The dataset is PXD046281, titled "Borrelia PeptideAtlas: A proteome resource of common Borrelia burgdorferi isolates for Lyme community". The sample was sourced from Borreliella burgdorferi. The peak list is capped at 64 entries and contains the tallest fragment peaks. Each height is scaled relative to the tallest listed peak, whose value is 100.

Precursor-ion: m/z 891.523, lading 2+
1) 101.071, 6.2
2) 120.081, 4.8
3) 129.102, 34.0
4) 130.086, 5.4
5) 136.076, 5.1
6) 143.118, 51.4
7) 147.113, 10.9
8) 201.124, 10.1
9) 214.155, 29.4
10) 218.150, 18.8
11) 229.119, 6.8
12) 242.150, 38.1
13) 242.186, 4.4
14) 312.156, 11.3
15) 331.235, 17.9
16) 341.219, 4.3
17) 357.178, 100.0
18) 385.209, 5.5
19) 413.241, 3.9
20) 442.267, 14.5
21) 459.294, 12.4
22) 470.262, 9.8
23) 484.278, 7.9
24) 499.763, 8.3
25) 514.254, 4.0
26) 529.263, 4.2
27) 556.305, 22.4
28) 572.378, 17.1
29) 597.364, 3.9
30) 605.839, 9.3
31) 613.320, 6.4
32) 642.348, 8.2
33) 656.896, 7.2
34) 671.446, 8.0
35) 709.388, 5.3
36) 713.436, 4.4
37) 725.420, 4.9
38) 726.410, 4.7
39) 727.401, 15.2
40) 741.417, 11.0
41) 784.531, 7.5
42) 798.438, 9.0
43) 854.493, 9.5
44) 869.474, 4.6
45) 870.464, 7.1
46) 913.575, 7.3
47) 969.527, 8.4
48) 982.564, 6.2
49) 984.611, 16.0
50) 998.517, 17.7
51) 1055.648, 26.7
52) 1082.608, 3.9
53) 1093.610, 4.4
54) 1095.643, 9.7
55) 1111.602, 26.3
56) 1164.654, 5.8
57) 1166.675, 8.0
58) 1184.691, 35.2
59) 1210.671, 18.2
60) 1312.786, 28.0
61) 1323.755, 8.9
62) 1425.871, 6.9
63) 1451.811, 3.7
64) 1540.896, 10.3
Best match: no peptide assigned